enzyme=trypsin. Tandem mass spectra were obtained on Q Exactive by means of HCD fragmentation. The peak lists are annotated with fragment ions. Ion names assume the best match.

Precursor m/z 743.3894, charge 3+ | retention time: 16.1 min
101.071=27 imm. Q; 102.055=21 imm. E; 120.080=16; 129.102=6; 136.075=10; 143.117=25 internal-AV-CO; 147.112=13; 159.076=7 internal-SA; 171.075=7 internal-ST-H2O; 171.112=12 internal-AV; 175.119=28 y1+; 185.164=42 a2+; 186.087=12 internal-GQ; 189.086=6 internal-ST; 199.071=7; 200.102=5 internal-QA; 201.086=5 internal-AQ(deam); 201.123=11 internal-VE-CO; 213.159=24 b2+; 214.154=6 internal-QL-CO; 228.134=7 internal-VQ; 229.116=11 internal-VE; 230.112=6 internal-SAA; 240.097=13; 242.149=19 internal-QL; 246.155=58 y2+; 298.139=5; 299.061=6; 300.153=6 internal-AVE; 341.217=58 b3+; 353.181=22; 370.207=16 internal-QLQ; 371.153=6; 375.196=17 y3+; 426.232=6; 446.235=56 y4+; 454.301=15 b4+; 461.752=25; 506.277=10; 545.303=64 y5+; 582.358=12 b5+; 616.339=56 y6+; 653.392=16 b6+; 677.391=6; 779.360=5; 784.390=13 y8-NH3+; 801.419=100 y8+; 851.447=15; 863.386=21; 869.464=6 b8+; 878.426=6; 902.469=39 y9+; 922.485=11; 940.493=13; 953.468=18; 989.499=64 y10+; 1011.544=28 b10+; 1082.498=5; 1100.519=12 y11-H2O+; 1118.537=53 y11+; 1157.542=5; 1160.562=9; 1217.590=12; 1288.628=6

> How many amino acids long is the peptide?
Peptide length = 22 residues.

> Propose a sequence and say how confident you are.
LVQLQAQ(deam)SAAVESTGQAVAEAR
How sure: 0.95
Competing matches: none in contention

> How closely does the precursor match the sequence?
The deviation from the calculated m/z of 743.3888 is +0.9 ppm.

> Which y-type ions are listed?
y1, y2, y3, y4, y5, y6, y8, y9, y10 and y11.

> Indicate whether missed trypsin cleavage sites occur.
No site was missed.